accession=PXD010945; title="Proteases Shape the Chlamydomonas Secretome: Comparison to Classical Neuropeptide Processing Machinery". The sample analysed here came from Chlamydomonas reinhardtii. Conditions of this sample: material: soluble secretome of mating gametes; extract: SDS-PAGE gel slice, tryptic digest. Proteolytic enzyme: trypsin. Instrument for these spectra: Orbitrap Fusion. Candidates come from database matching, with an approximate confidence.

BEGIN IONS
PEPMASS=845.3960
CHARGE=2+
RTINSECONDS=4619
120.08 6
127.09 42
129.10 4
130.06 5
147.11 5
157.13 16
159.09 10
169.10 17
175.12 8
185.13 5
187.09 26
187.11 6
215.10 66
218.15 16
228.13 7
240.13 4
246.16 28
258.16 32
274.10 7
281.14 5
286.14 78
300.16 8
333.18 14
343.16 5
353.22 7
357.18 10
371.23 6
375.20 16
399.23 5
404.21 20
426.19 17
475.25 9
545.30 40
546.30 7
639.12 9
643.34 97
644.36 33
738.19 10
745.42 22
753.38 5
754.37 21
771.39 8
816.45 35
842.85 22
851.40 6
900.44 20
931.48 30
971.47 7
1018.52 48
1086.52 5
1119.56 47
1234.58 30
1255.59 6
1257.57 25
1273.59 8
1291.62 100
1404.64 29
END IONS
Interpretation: VWFGDNAEQPAAADAK (99%)
Error: -1.2 ppm; Cleavages seen: 11 of 15; Protein match: Glutamyl-tRNA(Gln) amidotransferase subunit C, chloroplastic/mitochondrial (GATC, A0A2K3DGR2); Measured neutral mass: 1688.777 Da
Ions assigned: {"147.11": "y1", "218.15": "y2", "333.18": "y3", "404.21": "y4", "475.25": "y5", "643.34": "y7", "771.39": "y8", "900.44": "y9", "971.47": "y10", "1257.57": "y13", "1404.64": "y14", "129.10": "y1-H2O", "754.37": "y8-NH3", "258.16": "a2", "240.13": "PAA internal", "120.08": "F immonium", "159.09": "W immonium"}